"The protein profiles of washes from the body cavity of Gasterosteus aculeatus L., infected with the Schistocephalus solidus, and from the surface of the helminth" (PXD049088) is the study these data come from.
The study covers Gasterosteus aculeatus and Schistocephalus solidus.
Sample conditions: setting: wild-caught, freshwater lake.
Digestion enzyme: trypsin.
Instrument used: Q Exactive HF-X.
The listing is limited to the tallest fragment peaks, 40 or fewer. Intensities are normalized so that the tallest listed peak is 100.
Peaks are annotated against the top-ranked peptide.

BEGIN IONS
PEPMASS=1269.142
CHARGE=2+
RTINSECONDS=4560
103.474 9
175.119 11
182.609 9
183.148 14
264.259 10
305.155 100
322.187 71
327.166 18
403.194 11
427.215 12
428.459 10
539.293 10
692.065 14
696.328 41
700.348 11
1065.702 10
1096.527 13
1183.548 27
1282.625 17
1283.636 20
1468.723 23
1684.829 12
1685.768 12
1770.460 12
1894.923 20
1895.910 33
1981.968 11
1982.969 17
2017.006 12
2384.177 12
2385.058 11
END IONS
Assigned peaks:
175.119 y1 +R
322.187 y2 +F
696.328 y6
1096.527 y10
1183.548 y11 +S
1282.625 y12 +V
1468.723 y14 +SV
1894.923 y18
1981.968 y19 +S
305.155 y2-NH3
427.215 internal PITD
1283.636 y12 13C
1982.969 y19 13C
Assignment: ALQGSVSPITDSVVSTIADATSDFR, 90%
Formula: C108H177N29O41 | Calculated mass: 2536.2657 Da | Backbone bonds with an ion: 9 of 24 | Observed mass: 2536.269 Da | Order not fixed by the main ion series: A1-V6, P8-D11, S12-V13, T16-D19, A20-D23